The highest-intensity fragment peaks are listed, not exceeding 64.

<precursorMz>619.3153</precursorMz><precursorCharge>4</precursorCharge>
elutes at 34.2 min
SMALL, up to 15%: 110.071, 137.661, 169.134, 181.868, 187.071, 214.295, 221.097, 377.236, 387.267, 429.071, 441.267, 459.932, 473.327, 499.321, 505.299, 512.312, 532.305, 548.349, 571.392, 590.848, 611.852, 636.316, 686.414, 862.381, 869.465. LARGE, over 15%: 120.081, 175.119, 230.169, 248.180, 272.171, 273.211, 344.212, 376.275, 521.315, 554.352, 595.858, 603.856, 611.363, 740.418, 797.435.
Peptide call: [TMT6plex]-NPLGEGPVSNTVAFSTESADPR
Estimated probability: 90%
Modified residues: a TMT 6/10/11-plex tag on the N-terminus | Calculated monoisotopic mass: 2473.2288 Da | Precursor error: +1.3 ppm | Explained intensity: 52% | Cleavages seen: 9 of 21 | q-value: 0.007 | Source protein: Target of Nesh-SH3 (ABI3BP, Q7Z7G0) | Position in protein: 908-929
Identified fragments: 120.081 Imm-F | 175.119 y1 | 187.071 int GE | 230.169 intact tag | 272.171 y2 | 344.212 b1 | 441.267 b2 | 554.352 b3 | 611.363 b4 | 740.418 b5 | 797.435 b6 | 862.381 y8

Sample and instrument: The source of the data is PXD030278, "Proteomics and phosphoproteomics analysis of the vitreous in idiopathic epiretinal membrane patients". organism=Homo sapiens. Conditions of this sample: material: vitreous humor. Proteins were cut into peptides with trypsin. For these measurements the instrument was Orbitrap Exploris 480 and fragmentation was done by HCD.